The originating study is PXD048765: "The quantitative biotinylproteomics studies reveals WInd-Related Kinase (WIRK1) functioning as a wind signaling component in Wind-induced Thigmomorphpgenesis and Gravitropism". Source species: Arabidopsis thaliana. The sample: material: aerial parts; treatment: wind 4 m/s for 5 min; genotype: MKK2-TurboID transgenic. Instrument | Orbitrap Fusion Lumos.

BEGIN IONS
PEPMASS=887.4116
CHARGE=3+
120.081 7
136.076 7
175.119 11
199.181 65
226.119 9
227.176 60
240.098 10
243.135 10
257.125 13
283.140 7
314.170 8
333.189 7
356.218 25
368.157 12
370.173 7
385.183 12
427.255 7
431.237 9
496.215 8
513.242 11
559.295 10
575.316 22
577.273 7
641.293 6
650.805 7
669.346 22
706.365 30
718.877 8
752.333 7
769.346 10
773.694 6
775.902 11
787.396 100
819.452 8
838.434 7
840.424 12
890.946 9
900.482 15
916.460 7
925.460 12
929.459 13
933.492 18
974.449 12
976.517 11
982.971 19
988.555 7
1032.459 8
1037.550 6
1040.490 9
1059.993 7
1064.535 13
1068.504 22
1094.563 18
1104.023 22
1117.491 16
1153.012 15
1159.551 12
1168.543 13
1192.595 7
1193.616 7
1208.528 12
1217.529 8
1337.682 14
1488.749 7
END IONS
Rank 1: ILEAGNDS(+79.97)TENVGSVGHIPDLESAR (good, 90%); ILEAGNDST(+79.97)ENVGSVGHIPDLESAR (speculative, 5%)
PTMs: phosphorylation on S8; Calculated mass: 2659.2127 Da; Mass error: +0.1 ppm; Matched intensity: 63%; From protein: E3 ubiquitin ligase PQT3-like (At5g47430, B9DFV2); Position in protein: 356-380
Ion assignments for the first candidate:
y1: 175.119
y3: 333.189
y5: 575.316
y7: 787.396
y8: 900.482
y10: 1094.563
y13: 1337.682
y13^2+: 669.346
y14^2+: 718.877
y15^2+: 775.902
y16^2+: 840.424
y17^2+: 890.946
y18^2+: 974.449
y21^2+: 1117.491
y22^2+: 1153.012
y23^2+: 1217.529
b2: 227.176
b3: 356.218
b4: 427.255
y18-H3PO4^2+: 925.460
y19-H3PO4^2+: 982.971
y21-H3PO4^2+: 1068.504
y22-H3PO4^2+: 1104.023
y23-H3PO4^2+: 1168.543
y23-H2O^2+: 1208.528
a2: 199.181
internal-LE: 243.135
internal-LEA: 314.170